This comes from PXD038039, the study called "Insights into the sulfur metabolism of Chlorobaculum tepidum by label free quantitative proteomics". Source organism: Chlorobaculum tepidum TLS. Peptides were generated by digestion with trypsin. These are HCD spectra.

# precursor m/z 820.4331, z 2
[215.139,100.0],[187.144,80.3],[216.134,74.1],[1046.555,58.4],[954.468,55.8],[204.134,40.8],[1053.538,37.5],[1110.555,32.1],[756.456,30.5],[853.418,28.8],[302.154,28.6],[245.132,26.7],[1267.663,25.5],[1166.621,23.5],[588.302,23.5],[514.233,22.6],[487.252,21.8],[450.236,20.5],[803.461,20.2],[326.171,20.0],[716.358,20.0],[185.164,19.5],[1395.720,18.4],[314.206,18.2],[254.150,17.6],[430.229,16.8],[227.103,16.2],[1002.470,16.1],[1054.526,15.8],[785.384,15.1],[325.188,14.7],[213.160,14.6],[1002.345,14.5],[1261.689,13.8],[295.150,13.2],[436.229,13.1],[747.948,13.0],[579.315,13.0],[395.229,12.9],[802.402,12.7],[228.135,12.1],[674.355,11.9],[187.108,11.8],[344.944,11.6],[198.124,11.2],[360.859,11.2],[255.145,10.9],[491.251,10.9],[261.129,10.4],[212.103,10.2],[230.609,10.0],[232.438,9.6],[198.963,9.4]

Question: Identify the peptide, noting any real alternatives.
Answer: MLGATLVTHQTGPEGK
Assignment confidence: probable

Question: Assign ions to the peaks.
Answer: y2-NH3 at 187.108; y2 at 204.134; b2 at 245.132; b3 at 302.154; y4 at 430.229; y5 at 487.252; y6 at 588.302; y7 at 716.358; y8 at 853.418; y9 at 954.468; y10 at 1053.538; y11 at 1166.621; y12 at 1267.663; y14 at 1395.720
Another precursor seems to contribute: TLVSKPEVGTIYM(ox)GK (2+, m/z 819.94): b2 at 215.139; b3 at 314.206; y4 at 514.233; y7 at 785.384; y10 at 1110.555